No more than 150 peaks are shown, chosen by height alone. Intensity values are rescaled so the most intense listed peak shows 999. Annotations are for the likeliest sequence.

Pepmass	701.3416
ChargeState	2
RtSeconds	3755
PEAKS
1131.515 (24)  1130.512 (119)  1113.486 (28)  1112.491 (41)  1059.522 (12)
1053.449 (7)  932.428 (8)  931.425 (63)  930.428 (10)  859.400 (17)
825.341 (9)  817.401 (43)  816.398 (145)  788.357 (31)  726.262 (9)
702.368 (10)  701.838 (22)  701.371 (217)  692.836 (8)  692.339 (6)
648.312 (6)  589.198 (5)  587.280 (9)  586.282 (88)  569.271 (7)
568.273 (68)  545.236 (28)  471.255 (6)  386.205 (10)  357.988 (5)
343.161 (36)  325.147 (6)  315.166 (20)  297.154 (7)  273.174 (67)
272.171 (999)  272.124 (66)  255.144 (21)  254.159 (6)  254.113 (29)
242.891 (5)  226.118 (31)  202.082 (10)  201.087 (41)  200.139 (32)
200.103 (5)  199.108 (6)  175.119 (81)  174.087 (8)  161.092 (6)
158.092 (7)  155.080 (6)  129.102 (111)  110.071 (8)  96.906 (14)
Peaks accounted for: y1-NH3+ 158.092, y1+ 175.119, int AK 200.139, b2+ 201.087, b3-H2O+ 254.113, y2-H2O+ 254.159, y2-NH3+ 255.144, b3+ 272.124, y2+ 272.171, y2+ isotope 273.174, a4+ 315.166, b4-H2O+ 325.147, b4+ 343.161, int AAKD 386.205, b5+ 471.255, int PANFD 545.236, b6-H2O+ 568.273, b6-H2O+ isotope 569.271, b6+ 586.282, b6+ isotope 587.280, y5+ 648.312, precursor-H2O++ 692.339, precursor-H2O++ isotope 692.836, y7+ 816.398, y7+ isotope 817.401, y8+ 931.425, y8+ isotope 932.428, y9+ 1059.522, b11-H2O+ 1112.491, b11-H2O+ isotope 1113.486, b11+ 1130.512, b11+ isotope 1131.515
Proposed sequence: EAAAKDPANFDPR (high, 99%)
Monoisotopic mass: 1400.6684 Da; Error: +0.1 ppm; Share of listed intensity explained: 79%; Backbone bonds with an ion: 8 of 12

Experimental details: In terms of species, the sample is from Phormidium sp. OSCR. The sample: material: cell pellet; treatment: 13C-bicarbonate (2% 13C); setting: stirred photobioreactor, 16:8 h light:dark. Proteins were proteolysed with trypsin. Instrument and fragmentation method: Q Exactive, HCD.